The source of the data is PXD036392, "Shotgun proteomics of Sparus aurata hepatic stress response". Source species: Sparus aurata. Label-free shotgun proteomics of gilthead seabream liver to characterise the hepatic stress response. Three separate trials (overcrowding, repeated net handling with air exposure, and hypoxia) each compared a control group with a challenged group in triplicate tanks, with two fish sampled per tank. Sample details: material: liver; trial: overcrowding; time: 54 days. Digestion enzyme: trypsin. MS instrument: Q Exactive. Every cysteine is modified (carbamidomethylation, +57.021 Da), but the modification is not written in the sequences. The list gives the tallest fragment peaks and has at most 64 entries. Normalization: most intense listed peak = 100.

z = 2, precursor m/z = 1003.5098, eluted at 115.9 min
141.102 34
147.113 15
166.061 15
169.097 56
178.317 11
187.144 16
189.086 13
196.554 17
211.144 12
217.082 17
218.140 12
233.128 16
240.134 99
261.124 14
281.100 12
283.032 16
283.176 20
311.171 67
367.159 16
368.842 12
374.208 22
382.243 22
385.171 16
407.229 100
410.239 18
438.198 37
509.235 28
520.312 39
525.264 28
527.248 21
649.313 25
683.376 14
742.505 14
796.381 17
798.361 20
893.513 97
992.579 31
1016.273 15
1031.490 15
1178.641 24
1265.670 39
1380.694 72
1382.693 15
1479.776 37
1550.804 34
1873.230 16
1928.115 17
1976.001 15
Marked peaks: 147.113 y1 +K; 407.229 y3 +PY; 520.312 y4 +L; 683.376 y5 +Y; 893.513 y7 +PL; 992.579 y8 +V; 1178.641 y10 +AD; 1265.670 y11 +S; 1380.694 y12 +D; 1479.776 y13 +V; 1550.804 y14 +A; 217.082 b2 +SE; 385.171 b4 +PA; 527.248 b6 +AA; 367.159 b4-18; 438.198 b5-18; 509.235 b6-18; 189.086 a2; 141.102 int(PA-28); 169.097 int(PA); 211.144 int(PL); 233.128 int(PY-28); 240.134 int(PAA); 261.124 int(PY); 311.171 int(PAAA); 374.208 int(PLY); 410.239 int(PAAAV); 525.264 int(PAAAVD)
Peptide candidates:
#1 SEPAAAVDSADVPLYLPYK, probability 0.99
Mods: none | Elemental formula: C92H140N20O30 | Calculated mass: 2005.0044 Da | Share of listed intensity explained: 76% | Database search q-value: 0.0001 | Source protein: Ribosome binding protein 1a (RRBP1, A0A671YV38) | Organism: Sparus aurata | Residues whose order the peaks leave open: S1-E2, P3-A4, A10-D11, P13-L14, P17-Y18